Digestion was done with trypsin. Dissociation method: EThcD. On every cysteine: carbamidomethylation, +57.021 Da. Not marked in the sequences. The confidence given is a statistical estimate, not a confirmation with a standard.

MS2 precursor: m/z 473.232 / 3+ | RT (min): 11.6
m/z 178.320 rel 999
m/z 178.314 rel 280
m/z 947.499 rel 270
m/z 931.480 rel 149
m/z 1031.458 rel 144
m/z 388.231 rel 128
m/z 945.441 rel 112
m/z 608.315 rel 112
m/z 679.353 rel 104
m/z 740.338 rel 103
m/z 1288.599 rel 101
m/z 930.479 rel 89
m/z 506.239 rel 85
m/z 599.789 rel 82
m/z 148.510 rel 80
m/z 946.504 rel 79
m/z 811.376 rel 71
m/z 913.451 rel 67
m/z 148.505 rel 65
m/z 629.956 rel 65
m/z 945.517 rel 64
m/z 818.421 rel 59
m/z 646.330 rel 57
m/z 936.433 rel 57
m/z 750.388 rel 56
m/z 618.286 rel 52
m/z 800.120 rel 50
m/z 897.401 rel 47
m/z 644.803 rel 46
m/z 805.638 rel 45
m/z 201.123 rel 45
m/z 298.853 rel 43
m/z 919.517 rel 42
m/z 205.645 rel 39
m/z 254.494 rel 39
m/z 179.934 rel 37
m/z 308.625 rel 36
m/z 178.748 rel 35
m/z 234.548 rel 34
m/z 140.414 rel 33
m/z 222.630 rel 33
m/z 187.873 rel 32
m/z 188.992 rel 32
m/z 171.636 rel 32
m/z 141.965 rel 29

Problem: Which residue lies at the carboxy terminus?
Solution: Lysine (K)

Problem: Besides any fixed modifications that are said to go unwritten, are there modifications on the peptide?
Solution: No, nothing to report.

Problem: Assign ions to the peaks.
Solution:
ion	m/z
c9	1031.46
z3	388.23
z5	608.32
z6	679.35
c6	740.34
c11	1288.60
c4	506.24
c7	811.38
z8	913.45
z7	750.39
c11(2+)	644.80

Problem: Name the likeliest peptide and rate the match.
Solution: ICSQYAAYGKEK [98%]

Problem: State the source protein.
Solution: Vitamin D-binding protein (GC, Q3MHN5, Bos taurus), residues 219 to 230.